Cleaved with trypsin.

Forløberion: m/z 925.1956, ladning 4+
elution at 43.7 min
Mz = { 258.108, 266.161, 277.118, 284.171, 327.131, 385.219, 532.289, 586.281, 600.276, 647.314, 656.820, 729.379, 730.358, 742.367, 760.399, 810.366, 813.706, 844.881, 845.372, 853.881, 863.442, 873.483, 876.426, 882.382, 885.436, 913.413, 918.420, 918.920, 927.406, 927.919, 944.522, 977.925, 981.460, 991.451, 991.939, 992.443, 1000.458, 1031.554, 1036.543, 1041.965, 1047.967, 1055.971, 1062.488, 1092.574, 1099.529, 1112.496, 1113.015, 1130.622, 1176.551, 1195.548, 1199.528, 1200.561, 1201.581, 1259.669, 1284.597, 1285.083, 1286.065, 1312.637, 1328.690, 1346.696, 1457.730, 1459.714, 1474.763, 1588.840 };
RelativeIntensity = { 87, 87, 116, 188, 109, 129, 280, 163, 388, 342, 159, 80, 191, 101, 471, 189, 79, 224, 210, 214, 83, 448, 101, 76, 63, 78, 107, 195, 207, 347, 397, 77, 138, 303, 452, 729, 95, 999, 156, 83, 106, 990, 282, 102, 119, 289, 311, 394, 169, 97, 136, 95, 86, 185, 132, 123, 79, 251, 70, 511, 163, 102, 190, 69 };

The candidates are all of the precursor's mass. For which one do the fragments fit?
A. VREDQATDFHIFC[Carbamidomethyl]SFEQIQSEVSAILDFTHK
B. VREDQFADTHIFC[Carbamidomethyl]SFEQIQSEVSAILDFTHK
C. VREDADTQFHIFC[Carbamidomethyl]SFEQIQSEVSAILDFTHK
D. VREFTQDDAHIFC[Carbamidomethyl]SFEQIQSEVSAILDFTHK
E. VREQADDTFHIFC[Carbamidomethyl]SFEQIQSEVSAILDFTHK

D fits best. b and y ion matches: 28 for A, 28 for B, 28 for C, 30 for D and 28 for E.

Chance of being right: 0.99
Fragment annotation:
mz,ion
258.11,internal EQ
266.16,y2-H2O
277.12,internal EF
284.17,y2
385.22,b3
532.29,b4
600.28,b10++
647.31,y5
656.82,b11++
729.38,y13-NH3++
730.36,b12++
760.40,y6
810.37,b13++
813.71,b20+++
844.88,b14-H2O++
845.37,b14-NH3++
853.88,b14++
873.48,y7
876.43,b7
918.42,b15-H2O++
918.92,b15-NH3++
927.41,b15++
944.52,y8
991.45,b8
991.94,b16++
992.44,b16++ isotope
1031.55,y9
1055.97,b17++
1062.49,b9
1112.50,b18++
1130.62,y10
1176.55,b19++
1199.53,b10
1259.67,y11
1284.60,b21++
1312.64,b11
1328.69,y12-H2O
1346.70,y12
1457.73,y13-NH3
1459.71,b12
1474.76,y13